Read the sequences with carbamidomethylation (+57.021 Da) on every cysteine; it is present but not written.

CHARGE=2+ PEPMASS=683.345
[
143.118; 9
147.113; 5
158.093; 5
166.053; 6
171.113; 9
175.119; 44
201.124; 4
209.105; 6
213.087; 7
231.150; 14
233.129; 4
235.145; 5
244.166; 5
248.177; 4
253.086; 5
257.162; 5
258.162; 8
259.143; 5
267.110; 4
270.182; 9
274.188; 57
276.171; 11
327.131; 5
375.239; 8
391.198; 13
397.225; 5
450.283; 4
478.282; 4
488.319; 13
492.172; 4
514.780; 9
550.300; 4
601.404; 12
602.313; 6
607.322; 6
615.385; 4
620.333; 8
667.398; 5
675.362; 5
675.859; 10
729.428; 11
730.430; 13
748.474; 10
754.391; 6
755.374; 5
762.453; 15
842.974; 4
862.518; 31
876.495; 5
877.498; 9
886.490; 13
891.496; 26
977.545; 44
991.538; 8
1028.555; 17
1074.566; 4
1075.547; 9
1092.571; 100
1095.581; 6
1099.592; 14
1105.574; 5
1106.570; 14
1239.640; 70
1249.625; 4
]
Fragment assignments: [(175.119, "y1 +R"), (615.385, "y5"), (729.428, "y7 +GG"), (876.495, "y8 +F"), (1105.574, "y10 +DN"), (158.093, "y1-NH3"), (233.129, "a2")]
Proposed sequence: YPDNFGGDVILR
Confidence: favoured

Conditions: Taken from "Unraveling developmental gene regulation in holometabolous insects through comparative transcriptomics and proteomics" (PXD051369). Taxon: Bombyx mori. Cryo-milled whole animals lysed in LDS/DTT, short NuPAGE gel run, in-gel trypsin digestion, C18 StageTips; 50 cm C18 nanoLC, Orbitrap Exploris 480, positive mode, top-20 DDA; MaxQuant LFQ. Recorded for this sample: material: whole animal; time: pupa, day 3 post-pupation; stage: pupa. Peptides were produced with trypsin as the protease. Fragmentation was carried out by HCD, with Orbitrap Exploris 480 as the instrument.